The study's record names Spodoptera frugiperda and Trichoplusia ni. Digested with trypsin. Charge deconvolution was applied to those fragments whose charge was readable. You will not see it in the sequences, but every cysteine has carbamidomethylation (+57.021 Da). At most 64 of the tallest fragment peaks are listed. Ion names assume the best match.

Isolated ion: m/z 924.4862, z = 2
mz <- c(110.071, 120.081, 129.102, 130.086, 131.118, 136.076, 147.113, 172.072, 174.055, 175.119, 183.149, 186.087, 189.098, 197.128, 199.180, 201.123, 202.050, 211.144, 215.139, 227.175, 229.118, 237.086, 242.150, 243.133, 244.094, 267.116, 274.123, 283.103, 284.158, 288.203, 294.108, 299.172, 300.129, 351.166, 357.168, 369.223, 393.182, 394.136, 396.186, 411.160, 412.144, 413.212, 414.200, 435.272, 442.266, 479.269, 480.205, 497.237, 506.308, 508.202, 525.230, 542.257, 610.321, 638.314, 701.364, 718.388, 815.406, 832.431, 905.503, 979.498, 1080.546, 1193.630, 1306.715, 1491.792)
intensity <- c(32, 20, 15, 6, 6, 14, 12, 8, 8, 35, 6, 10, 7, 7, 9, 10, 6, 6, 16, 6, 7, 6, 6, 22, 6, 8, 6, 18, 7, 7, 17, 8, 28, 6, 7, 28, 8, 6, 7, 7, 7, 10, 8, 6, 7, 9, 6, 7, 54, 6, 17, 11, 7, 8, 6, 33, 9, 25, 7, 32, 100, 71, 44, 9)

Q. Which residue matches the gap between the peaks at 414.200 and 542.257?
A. The spacing of 128.057 matches glutamine (Q), whose residue mass is 128.059.

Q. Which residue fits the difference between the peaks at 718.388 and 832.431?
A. The interval measures 114.043 and matches asparagine (N), residue mass 114.043.

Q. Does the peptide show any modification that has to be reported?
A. No.

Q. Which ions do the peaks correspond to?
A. 175.119 [y1], 288.203 [y2], 435.272 [y3], 506.308 [y4], 718.388 [y6], 832.431 [y7], 979.498 [y8], 1080.546 [y9], 1193.630 [y10], 1306.715 [y11], 1491.792 [y13], 243.133 [b2], 414.200 [b4], 542.257 [b5], 701.364 [y6-NH3], 815.406 [y7-NH3], 396.186 [b4-H2O], 525.230 [b5-NH3], 638.314 [b6-NH3], 215.139 [a2], 172.072 [internal NG], 186.087 [internal GQ], 199.180 [internal LI-CO], 227.175 [internal LI], 242.150 [internal QL], 244.094 [internal EN], 299.172 [internal GQL], 300.129 [internal NGQ], 413.212 [internal NGQL], 120.081 [immonium F]

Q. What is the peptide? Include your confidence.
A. IENGQLITFNPDAFIR, almost certain

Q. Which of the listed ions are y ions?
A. y1, y2, y3, y4, y6, y7, y8, y9, y10, y11 and y13.